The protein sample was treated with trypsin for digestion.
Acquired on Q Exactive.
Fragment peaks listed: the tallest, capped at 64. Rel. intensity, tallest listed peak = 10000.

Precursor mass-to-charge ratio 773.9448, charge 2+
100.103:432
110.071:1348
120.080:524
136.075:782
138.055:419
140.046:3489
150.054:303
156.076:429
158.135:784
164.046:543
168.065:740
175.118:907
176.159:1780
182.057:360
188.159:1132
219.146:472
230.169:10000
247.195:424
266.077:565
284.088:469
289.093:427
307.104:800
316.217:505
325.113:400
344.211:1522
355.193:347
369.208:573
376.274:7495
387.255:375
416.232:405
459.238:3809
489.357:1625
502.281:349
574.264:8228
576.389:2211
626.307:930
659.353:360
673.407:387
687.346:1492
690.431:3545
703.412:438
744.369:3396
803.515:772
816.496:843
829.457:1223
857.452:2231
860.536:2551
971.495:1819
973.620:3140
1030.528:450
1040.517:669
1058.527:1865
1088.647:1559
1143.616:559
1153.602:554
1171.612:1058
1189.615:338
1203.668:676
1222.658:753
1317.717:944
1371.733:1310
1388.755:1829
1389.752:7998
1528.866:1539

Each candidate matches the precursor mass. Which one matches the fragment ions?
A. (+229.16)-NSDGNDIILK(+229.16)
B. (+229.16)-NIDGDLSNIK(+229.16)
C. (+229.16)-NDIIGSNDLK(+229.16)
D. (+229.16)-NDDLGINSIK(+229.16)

Best fit: D

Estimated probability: 0.99
Labelled peaks:
- y1 +K(+229.16), 376.274
- y2 +I, 489.357
- y3 +S, 576.389
- y4 +N, 690.431
- y5 +I, 803.515
- y6 +G, 860.536
- y7 +L, 973.620
- y8 +D, 1088.647
- y9 +D, 1203.668
- b1 +(+229.16)-N, 344.211
- b2 +D, 459.238
- b3 +D, 574.264
- b4 +L, 687.346
- b5 +G, 744.369
- b6 +I, 857.452
- b7 +N, 971.495
- b8 +S, 1058.527
- b9 +I, 1171.612
- y4-17, 673.407
- b8-18, 1040.517
- b9-18, 1153.602
- a1, 316.217
- a4, 659.353
- a6, 829.457
- a8, 1030.528
- a9, 1143.616
- tag ion, 230.169